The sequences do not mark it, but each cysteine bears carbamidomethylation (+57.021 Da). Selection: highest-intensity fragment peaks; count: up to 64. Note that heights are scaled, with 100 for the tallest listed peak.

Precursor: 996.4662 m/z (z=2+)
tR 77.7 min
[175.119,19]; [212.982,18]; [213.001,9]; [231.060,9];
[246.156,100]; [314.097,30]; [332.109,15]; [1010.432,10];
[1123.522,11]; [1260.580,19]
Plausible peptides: {"DDTLSSIHIEEYEVDAR": 0.90}
PTMs: none
Chemical formula: C84H130N22O34
Calculated mass: 1990.9120 Da
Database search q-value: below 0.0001
Residues whose order the peaks leave open: L4-I7, E10-D15
Annotated peaks:
- y1, 175.119
- b2, 231.060
- y2, 246.156
- b3-H2O, 314.097
- b3, 332.109
- y8, 1010.432
- y9, 1123.522
- y10, 1260.580

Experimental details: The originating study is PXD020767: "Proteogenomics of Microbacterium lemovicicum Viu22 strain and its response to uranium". Sample origin: Microbacterium sp. LEw-1055. Sample details: strain: Viu22. Protein digestion was performed with trypsin. The measurements were made on Q Exactive HF.